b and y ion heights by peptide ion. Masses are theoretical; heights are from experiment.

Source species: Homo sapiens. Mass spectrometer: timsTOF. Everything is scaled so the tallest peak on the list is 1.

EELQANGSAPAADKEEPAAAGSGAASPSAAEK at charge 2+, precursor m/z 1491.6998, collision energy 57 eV
372.177 (1.00) "b3"
571.272 (0.75) "b5"
602.314 (0.78) "y6"
760.384 (0.77) "y8"
900.406 (0.13) "b9"

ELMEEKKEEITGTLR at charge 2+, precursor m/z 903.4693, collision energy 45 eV
503.217 (0.42) "b4"
547.320 (1.00) "y5"
660.404 (0.51) "y6"
888.450 (0.46) "b7"
918.489 (0.69) "y8"
1046.584 (0.83) "y9"
1174.679 (0.32) "y10"

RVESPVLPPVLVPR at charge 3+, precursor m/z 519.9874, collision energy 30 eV
256.177 (0.23) "b2"
272.172 (0.26) "y2"
340.726 (0.51) "y6^2"
385.219 (0.26) "b3"
389.253 (0.32) "y7^2"
472.251 (0.46) "b4"
484.324 (0.42) "y4"
583.393 (0.34) "y5"
668.373 (0.71) "b6"
680.445 (0.93) "y6"
777.498 (0.60) "y7"
781.457 (1.00) "b7"
890.582 (0.17) "y8"

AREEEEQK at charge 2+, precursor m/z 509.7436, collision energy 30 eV
275.171 (0.50) "y2"
404.214 (0.81) "y3"
486.231 (0.19) "b4"
533.257 (0.82) "y4"
615.273 (0.50) "b5"
662.299 (0.33) "y5"
744.316 (1.00) "b6"
791.342 (0.42) "y6"
872.374 (0.43) "b7"

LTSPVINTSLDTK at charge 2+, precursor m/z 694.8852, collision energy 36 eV
498.292 (0.76) "b5"
563.304 (0.69) "y5"
664.351 (0.60) "y6"
778.394 (0.62) "y7"
891.478 (0.96) "y8"
990.547 (1.00) "y9"
1087.599 (0.11) "y10"
1174.631 (0.63) "y11"

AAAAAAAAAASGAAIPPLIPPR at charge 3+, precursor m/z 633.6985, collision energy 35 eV
346.726 (1.00) "y6^2"
356.193 (0.30) "b5"
369.224 (0.52) "y3"
395.253 (0.65) "y7^2"
427.230 (0.62) "b6"
482.309 (0.29) "y4"
498.267 (0.47) "b7"
569.304 (0.58) "b8"
595.393 (0.25) "y5"
640.341 (0.23) "b9"
692.445 (0.09) "y6"
711.378 (0.28) "b10"
772.451 (0.24) "y17^2"
789.498 (0.12) "y7"
798.410 (0.17) "b11"
902.582 (0.22) "y8"
926.469 (0.05) "b13"
973.619 (0.21) "y9"
997.506 (0.19) "b14"

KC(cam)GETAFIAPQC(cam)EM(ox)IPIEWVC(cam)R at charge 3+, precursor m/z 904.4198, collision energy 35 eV
397.679 (0.37) "b7^2"
434.218 (0.51) "y3"
454.221 (0.73) "b8^2"
480.242 (0.95) "y7^2"
489.739 (0.06) "b9^2"
536.784 (0.70) "y8^2"
576.245 (0.45) "b5"
602.295 (0.48) "b11^2"
620.297 (0.24) "y4"
647.282 (0.17) "b6"
749.340 (0.36) "y5"
754.838 (0.48) "y11^2"
794.350 (0.44) "b7"
820.349 (0.52) "b14^2"
862.424 (0.36) "y6"
867.394 (1.00) "y13^2"
876.891 (0.52) "b15^2"
902.913 (0.58) "y14^2"
907.434 (0.34) "b8"
959.455 (0.26) "y15^2"
959.477 (0.49) "y7"
978.471 (0.84) "b9"
1046.481 (0.31) "b18^2"
1072.561 (0.13) "y8"
1075.524 (0.13) "b10"
1139.521 (0.40) "b19^2"
1219.596 (0.06) "y9"
1348.639 (0.50) "y10"
1363.613 (0.39) "b12"

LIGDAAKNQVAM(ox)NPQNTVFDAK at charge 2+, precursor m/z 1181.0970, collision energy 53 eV
470.261 (0.33) "b5"
480.245 (1.00) "y4"
541.298 (0.21) "b6"
579.314 (0.21) "y5"
669.393 (0.50) "b7"
680.361 (0.08) "y6"
783.436 (0.49) "b8"
794.404 (0.48) "y7"
911.495 (0.81) "b9"
922.463 (0.06) "y8"

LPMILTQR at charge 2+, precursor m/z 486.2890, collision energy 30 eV
404.225 (0.10) "y3"
455.269 (0.24) "b4"
517.309 (0.46) "y4"
630.393 (0.29) "y5"
761.434 (1.00) "y6"
858.487 (0.22) "y7"

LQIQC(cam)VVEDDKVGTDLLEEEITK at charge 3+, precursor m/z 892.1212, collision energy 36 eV
242.150 (0.61) "b2"
355.234 (0.50) "b3"
742.392 (0.38) "b6"
841.460 (0.72) "b7"
852.931 (0.72) "y15^2"
966.986 (0.93) "y17^2"
970.503 (0.51) "b8"
1096.536 (1.00) "y19^2"
1157.560 (0.10) "b20^2"
1217.107 (0.75) "y21^2"

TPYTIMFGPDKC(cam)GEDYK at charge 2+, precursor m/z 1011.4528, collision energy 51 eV
310.176 (0.52) "y2"
362.171 (0.47) "b3"
463.219 (0.86) "b4"
554.246 (1.00) "y4"
576.303 (0.36) "b5"
611.267 (0.18) "y5"
707.343 (0.70) "b6"
771.298 (0.89) "y6"
854.412 (0.07) "b7"
899.393 (0.25) "y7"
911.433 (0.39) "b8"
1014.420 (0.77) "y8"
1111.472 (0.40) "y9"
1123.513 (0.42) "b10"
1168.494 (0.39) "y10"
1315.562 (0.49) "y11"
1446.603 (0.39) "y12"

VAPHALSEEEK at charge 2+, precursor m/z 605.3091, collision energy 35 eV
276.155 (0.24) "y2"
405.198 (0.09) "y3"
405.224 (0.24) "b4"
476.262 (0.22) "b5"
534.241 (0.08) "y4"
589.346 (0.13) "b6"
621.273 (0.47) "y5"
676.378 (0.47) "b7"
734.357 (0.31) "y6"
805.394 (1.00) "y7"
805.420 (0.13) "b8"
934.463 (0.24) "b9"
942.453 (0.03) "y8"
1039.505 (0.25) "y9"
1063.505 (0.28) "b10"